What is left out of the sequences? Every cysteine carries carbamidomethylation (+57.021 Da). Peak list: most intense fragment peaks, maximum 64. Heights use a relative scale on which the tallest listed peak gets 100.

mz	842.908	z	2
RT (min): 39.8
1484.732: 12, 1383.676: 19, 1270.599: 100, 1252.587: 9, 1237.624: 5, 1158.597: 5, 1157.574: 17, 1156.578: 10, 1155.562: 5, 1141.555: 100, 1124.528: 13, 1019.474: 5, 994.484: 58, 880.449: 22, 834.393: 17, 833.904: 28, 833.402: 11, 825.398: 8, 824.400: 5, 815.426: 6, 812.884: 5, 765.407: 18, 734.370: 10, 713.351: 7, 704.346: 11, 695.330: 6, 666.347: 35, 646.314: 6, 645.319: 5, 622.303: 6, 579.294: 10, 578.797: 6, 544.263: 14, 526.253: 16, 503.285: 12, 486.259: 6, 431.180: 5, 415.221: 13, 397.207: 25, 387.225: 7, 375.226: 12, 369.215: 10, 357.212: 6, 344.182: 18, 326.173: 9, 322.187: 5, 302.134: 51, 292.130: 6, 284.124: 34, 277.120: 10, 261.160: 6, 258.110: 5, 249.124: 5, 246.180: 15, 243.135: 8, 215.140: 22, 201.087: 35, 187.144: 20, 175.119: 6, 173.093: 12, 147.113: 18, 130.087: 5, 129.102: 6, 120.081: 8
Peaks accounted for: y1 +K = 147.113; y2 +V = 246.180; y3 +E = 375.226; y4 +Q = 503.285; y5 +Y = 666.347; y6 +V = 765.407; y7 +D = 880.449; y8 +N = 994.484; y9 +F = 1141.555; y10 +E = 1270.599; y11 +L = 1383.676; y12 +T = 1484.732; b2 +AE = 201.087; b3 +T = 302.134; b4 +L = 415.221; b5 +E = 544.263; b9 = 1019.474; y1-H2O = 129.102; y1-NH3 = 130.087; y3-H2O = 357.212; y4-NH3 = 486.259; y9-NH3 = 1124.528; y10-H2O = 1252.587; b3-H2O = 284.124; b4-H2O = 397.207; b5-H2O = 526.253; a2 = 173.093; a4 = 387.225; precursor-H2O(2+) = 833.904; precursor-NH3(2+) = 834.393; internal TL-CO = 187.144; internal TL = 215.140; internal LE = 243.135; internal EF-CO = 249.124; internal QE = 258.110; internal EF = 277.120; internal YQ = 292.130; internal ETL-H2O = 326.173; internal ETL = 344.182; immonium F = 120.081
Call: AETLEFNDVYQEVK
P(correct): 99%
Mods: none
Bond coverage: 12 of 13
Order taken from the database: A1-E2

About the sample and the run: Experimental condition: run type: standard. Peptides were fragmented with HCD. Source: synthetic peptides.